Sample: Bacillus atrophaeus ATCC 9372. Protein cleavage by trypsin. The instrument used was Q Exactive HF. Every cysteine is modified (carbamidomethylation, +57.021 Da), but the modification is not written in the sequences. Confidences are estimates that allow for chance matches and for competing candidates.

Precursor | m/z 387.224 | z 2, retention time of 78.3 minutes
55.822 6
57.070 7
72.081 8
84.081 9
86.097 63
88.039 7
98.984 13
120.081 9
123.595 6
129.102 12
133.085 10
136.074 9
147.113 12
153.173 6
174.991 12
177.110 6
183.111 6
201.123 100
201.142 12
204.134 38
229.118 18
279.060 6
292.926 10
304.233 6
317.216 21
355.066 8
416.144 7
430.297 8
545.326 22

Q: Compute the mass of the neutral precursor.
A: Subtract 1.00728 from the m/z and multiply the result by 2: 772.433 Da.

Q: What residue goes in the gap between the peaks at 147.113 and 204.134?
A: Here the gap is 57.021, a match for glycine (G) with its residue mass of 57.021.

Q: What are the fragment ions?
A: 147.11 (y1 +K), 204.13 (y2 +G), 317.22 (y3 +I), 430.30 (y4 +L), 545.33 (y5 +D), 229.12 (b2 +DL), 129.10 (y1-H2O), 88.04 (a1), 201.12 (a2), 84.08 (imm. K-NH3), 86.10 (imm. L/I)

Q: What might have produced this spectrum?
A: {"DLDLIGK": 0.99}

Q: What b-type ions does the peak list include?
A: b2.